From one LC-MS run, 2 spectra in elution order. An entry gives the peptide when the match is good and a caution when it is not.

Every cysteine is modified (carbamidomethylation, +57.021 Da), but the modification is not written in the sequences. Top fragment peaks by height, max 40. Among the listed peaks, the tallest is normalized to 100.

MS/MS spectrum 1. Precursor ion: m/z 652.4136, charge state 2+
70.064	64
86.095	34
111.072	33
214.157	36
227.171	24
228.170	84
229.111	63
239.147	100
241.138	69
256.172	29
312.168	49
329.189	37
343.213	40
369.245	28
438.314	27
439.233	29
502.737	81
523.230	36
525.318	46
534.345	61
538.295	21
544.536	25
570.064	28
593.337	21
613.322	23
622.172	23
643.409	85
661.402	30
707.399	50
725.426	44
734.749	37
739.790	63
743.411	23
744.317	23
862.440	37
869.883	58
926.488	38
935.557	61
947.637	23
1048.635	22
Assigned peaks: Imm-P at 70.064, Imm-L/I at 86.095, b2-NH3 at 239.147, b2 at 256.172, y3-NH3 at 312.168, y3 at 329.189, y5 at 525.318, prec-H2O^2+ at 643.409, y7-H2O at 707.399, y7 at 725.426, y9 at 935.557, y10 at 1048.635
Rank 1: VRLPLSLPVGPR
P(correct): 80%
Alternative assignments: anything else (confidence 20%)

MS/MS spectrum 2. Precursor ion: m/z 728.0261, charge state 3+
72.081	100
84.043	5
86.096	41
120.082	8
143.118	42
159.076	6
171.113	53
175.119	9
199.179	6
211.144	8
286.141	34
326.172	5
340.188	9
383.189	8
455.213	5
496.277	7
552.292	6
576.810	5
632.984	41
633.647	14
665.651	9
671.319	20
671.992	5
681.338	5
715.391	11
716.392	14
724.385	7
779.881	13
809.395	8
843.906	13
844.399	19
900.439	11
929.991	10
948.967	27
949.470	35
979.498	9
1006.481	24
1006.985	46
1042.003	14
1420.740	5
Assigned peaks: Imm-V at 72.081, Imm-L/I at 86.096, Imm-F at 120.082, a2 at 143.118, b2 at 171.113, y1 at 175.119, int(PI) at 211.144, b3 at 286.141, int(DPI) at 326.172, b4 at 383.189, b5 at 496.277, y4 at 552.292, y17^3+ at 632.984, y18^3+ at 671.319, y5 at 681.338, y6 at 809.395, y15^2+ at 843.906, y16^2+ at 900.439, y17^2+ at 948.967, y17^2+ 13C at 949.470, y8 at 979.498, y18^2+ at 1006.481, y18^2+ 13C at 1006.985, y19^2+ at 1042.003, y13 at 1420.740
Rank 1: VADPIEVGIAAEGLQEMFVR + a potassium ion in place of a proton (+37.956 Da) (site open)
P(correct): 90%
Alternative assignments: none in contention

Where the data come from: Protein digestion was performed with trypsin. Frag. method: CID.